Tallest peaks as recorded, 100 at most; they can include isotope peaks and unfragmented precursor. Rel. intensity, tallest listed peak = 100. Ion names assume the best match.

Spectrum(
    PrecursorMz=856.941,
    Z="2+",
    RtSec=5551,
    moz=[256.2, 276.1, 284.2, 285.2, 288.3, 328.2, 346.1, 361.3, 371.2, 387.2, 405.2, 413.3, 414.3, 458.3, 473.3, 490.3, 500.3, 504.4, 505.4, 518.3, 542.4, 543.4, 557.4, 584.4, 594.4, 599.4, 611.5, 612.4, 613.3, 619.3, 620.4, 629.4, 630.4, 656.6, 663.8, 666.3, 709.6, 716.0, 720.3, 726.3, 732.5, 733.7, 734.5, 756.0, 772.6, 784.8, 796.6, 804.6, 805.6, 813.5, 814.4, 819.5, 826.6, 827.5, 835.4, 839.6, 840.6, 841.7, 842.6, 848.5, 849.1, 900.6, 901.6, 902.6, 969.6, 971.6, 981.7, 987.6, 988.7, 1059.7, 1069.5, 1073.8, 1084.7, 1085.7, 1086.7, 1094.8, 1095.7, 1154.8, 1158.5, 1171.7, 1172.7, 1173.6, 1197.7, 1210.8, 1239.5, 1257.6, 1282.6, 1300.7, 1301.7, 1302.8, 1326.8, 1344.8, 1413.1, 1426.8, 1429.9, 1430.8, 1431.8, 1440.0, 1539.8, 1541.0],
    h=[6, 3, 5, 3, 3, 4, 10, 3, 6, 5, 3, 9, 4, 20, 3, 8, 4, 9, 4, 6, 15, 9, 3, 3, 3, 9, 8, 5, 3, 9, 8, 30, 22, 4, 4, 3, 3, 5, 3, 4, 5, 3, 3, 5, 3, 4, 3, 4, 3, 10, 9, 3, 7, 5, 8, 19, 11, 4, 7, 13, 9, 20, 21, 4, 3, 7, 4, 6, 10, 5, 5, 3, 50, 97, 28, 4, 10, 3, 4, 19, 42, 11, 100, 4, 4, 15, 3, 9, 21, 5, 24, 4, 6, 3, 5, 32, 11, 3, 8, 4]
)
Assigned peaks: a2+ (256.2), b2+ (284.2), y2+ (288.3), b3+ (413.3), y4+ (504.4), b4+ (542.4), b5-H2O+ (611.5), y5+ (619.3), b5+ (629.4), y6+ (732.5), b7+ (813.5), y8+ (900.6), y9-H2O+ (969.6), y9+ (987.6), y10+ (1084.7), b10+ (1094.8), y11+ (1171.7), y12+ (1300.7), y13+ (1429.9)
Candidate: (cam)-LLEESPSPALDSEIR
Confidence: leaning, 70%

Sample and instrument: This one is from Bacillus subtilis subsp. subtilis str. 168. The digestion used trypsin. The experiment used CID for fragmentation. Expect fragment mass errors of up to 0.5 m/z.